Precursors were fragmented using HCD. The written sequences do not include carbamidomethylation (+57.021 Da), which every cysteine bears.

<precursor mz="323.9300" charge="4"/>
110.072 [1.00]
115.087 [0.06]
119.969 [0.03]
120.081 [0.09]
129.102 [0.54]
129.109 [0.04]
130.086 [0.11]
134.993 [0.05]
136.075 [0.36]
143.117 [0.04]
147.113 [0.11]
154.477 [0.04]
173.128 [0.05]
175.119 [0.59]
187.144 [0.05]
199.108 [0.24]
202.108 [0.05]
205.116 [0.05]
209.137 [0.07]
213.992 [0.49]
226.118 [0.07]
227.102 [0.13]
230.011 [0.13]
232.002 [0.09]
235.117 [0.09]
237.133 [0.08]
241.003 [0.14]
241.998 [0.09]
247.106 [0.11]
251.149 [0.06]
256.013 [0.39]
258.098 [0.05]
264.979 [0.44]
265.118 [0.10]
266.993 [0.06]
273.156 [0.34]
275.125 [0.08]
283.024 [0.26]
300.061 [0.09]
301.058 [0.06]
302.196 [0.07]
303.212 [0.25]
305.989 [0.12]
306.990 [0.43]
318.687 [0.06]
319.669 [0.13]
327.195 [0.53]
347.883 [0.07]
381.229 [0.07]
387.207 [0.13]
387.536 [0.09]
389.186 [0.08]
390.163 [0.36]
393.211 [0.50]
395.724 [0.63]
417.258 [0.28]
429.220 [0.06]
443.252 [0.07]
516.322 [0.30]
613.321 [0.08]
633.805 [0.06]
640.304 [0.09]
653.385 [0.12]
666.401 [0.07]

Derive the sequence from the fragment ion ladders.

For the precursor at m/z 323.9300 in charge state 4+, the neutral mass is 1291.691 Da.

Take water plus a proton (19.018) as the start and read the y series from the C-terminus:
y1 175.119: +156.101 = R
y2 303.212: +128.093 = K
y3 417.258: +114.046 = N
y4 516.322: +99.064 = V
y5 653.385: +137.063 = H
Last y ion to whole peptide (MH+): 639.31 = a gap, left open

From the N-terminus, the b series, with one proton (1.007) as its origin:
b2 227.102: +226.095 = a gap that could be E + P
b3 390.163: +163.061 = Y
b5 640.304: +250.141 = a gap that could be H + L/I

The steps fix [226.095 Da]Y[250.141 Da]HVNKR, where a mass stands for residues that they leave open.

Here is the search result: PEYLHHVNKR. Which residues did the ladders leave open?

The gap of 226.095 is PE, calculated 226.095.
The gap of 250.141 is LH, calculated 250.143.
The peptide's calculated mass is 1291.679 Da.

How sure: strong
Matched peaks: {"110.072": "imm. H", "395.724": "y6++", "175.119": "y1", "327.195": "y5++", "390.163": "b3", "136.075": "imm. Y", "516.322": "y4", "417.258": "y3", "303.212": "y2", "199.108": "a2", "387.207": "y6-NH3++", "227.102": "b2", "319.669": "prec-NH3++++", "653.385": "y5", "640.304": "b5", "237.133": "internal HV", "275.125": "internal HH", "389.186": "b6++", "209.137": "internal HV-CO", "251.149": "internal LH", "318.687": "y5-NH3++"}